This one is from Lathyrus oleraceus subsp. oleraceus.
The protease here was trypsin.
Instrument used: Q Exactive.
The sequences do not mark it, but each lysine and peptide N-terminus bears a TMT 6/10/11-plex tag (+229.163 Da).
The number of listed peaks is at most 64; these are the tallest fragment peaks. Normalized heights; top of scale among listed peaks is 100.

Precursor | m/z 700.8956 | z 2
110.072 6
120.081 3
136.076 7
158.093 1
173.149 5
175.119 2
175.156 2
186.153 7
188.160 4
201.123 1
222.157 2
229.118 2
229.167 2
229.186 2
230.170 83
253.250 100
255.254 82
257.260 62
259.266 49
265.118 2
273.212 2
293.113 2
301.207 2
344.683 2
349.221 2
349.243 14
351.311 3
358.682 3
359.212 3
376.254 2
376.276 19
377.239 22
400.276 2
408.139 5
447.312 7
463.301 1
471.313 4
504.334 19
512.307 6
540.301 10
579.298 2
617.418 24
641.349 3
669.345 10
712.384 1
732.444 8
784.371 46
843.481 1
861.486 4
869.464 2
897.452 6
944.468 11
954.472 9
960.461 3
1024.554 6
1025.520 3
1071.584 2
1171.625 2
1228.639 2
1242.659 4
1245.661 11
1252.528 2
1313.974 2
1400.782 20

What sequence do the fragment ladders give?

The precursor ion at m/z 700.8956 carries charge 2+, so its neutral mass is 1399.777 Da.

y series, read from the C-terminus, starting from water plus a proton (19.018):
y1 376.276: +357.258 = K(+229.16)
y2 447.312: +71.036 = A
y3 504.334: +57.022 = G
y4 617.418: +113.084 = L/I
y5 732.444: +115.026 = D
y6 861.486: +129.042 = E
y7 1024.554: +163.068 = Y
Intact peptide (MH+) less the final y ion: 376.23 = F with the terminal +229.16

The b series is read from the N-terminus and starts from a proton (1.007):
b1 377.239: +376.232 = F with the terminal +229.16
b2 540.301: +163.062 = Y
b3 669.345: +129.044 = E
b4 784.371: +115.026 = D
b5 897.452: +113.081 = L/I
b6 954.472: +57.020 = G
b7 1025.520: +71.048 = A
Beyond the last b ion, up to the whole peptide (MH+, less water): 357.25 = K(+229.16)

Spectrum assigned to FYEDLGAK (calc. 1399.775 Da). Note that the steps do not separate L from I.

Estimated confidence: firm
Ions assigned:
120.081,imm F
136.076,imm Y
230.170,whole tag
349.243,a1
376.276,y1
377.239,b1
408.139,int YED
447.312,y2
504.334,y3
512.307,a2
540.301,b2
617.418,y4
641.349,a3
669.345,b3
732.444,y5
784.371,b4
843.481,y6-H2O
861.486,y6
869.464,a5
897.452,b5
954.472,b6
1024.554,y7
1025.520,b7
1400.782,prec